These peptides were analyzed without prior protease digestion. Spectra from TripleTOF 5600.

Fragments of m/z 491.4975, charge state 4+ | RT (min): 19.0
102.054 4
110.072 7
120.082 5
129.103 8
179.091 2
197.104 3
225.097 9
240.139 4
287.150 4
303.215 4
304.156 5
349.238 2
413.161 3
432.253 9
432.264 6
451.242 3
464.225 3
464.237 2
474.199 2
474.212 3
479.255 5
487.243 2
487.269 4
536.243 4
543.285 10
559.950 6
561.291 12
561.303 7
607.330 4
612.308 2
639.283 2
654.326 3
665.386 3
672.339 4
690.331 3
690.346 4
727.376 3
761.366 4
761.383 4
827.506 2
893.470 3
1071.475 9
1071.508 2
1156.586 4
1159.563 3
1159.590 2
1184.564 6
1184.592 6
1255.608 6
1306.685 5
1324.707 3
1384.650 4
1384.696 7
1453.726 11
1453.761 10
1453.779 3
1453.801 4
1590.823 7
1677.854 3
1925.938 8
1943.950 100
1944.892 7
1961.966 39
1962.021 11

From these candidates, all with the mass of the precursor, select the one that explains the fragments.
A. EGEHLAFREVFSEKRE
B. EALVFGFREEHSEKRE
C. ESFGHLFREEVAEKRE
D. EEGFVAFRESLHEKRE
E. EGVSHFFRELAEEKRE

Final answer: E, EGVSHFFRELAEEKRE.

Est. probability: 99%
Interpreted peaks: 102.054: a1, 110.072: imm(H), 120.082: imm(F), 304.156: y2, 432.253: y3, 451.242: internal-FFR, 487.243: parent-17^4, 536.243: b9-18^2, 543.285: y4-18, 559.950: y13^3, 561.303: y4, 639.283: b6-18, 672.339: y5-18, 690.346: y5, 727.376: y11^2, 761.383: y6, 1071.508: b9-18, 1159.590: y9, 1184.592: b10-18, 1255.608: b11-18, 1306.685: y10, 1384.650: b12-18, 1453.726: y11, 1590.823: y12, 1677.854: y13